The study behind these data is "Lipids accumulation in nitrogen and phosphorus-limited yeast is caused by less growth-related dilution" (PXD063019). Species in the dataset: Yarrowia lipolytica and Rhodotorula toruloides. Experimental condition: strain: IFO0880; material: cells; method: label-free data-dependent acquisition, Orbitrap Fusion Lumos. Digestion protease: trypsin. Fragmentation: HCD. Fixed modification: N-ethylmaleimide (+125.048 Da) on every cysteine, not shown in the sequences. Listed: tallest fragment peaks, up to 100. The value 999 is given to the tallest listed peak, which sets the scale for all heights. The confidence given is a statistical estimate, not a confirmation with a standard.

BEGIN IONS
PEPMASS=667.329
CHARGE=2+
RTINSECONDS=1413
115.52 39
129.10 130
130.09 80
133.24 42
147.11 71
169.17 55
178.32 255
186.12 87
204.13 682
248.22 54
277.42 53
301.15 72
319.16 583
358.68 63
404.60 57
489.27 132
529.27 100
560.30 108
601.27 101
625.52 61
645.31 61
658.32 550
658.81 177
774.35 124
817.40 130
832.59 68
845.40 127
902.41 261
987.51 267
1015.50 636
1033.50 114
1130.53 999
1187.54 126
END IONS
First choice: RAATEMNAGLDGK (0.99)
Mods: none; Theoretical neutral mass: 1332.6456 Da; Share of listed intensity explained: 84%; Cleavages seen: 7 of 12; Residues the ladder does not order: R1-E5, M6-N7
Fragment matches:
129.10	y1-H2O
130.09	y1-NH3
147.11	y1
186.12	y2-H2O
204.13	y2
301.15	y3-H2O
319.16	y3
489.27	y5
529.27	b5
560.30	y6
658.32	parent-H2O^2
658.81	parent-NH3^2
774.35	b7
817.40	a8
845.40	b8
902.41	b9
987.51	a10
1015.50	b10
1130.53	b11
1187.54	b12